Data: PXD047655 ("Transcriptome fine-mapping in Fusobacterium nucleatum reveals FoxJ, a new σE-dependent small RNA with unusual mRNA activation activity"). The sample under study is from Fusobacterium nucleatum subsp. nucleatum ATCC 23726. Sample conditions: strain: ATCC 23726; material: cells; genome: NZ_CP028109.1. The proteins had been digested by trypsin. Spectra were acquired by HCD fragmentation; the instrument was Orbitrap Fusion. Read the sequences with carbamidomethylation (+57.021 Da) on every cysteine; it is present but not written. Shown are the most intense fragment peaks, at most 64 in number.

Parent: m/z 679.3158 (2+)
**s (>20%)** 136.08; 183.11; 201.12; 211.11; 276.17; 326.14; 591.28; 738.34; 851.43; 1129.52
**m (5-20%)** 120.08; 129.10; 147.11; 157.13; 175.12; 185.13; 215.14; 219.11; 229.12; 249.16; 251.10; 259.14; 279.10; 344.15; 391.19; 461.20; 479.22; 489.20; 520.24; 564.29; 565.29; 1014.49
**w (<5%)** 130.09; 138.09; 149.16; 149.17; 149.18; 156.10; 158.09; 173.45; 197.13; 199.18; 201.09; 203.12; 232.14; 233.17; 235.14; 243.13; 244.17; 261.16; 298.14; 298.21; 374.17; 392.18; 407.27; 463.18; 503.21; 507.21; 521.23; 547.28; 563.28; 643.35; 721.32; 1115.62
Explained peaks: 276.17 is y(2) | 738.34 is y(6) | 136.08 is Imm-Y | 201.12 is a(2) | 326.14 is b(3)-18 | 851.43 is y(7) | 591.28 is y(5) | 1129.52 is y(9) | 211.11 is b(2)-18 | 344.15 is b(3) | 251.10 is int(DY-28) | 1014.49 is y(8) | 120.08 is Imm-F | 279.10 is int(DY) | 175.12 is y(1) | 391.19 is y(3) | 229.12 is b(2) | 520.24 is y(4) | 479.22 is a(4) | 259.14 is y(2)-17 | 489.20 is b(4)-18 | 219.11 is int(FA) | 392.18 is int(DYI) | 158.09 is y(1)-17 | 721.32 is y(6)-17 | 233.17 is int(IF-28) | 261.16 is int(IF) | 374.17 is y(3)-17 | 463.18 is int(FAED) | 201.09 is int(AE) | 507.21 is b(4) | 503.21 is y(4)-17
Sequences that fit: {"EVDYIFAEDTR": "high"}
Modified residues: none; Formula: C60H88N14O22; Monoisotopic mass: 1356.6198 Da; Precursor mass error: -2.0 ppm; Explained intensity: 79%; Bond coverage: 9 of 10; Source protein: Ribosomal RNA small subunit methyltransferase I (rsmI, D5RD52); Organism: Fusobacterium nucleatum; Residues whose order the peaks leave open: E1-V2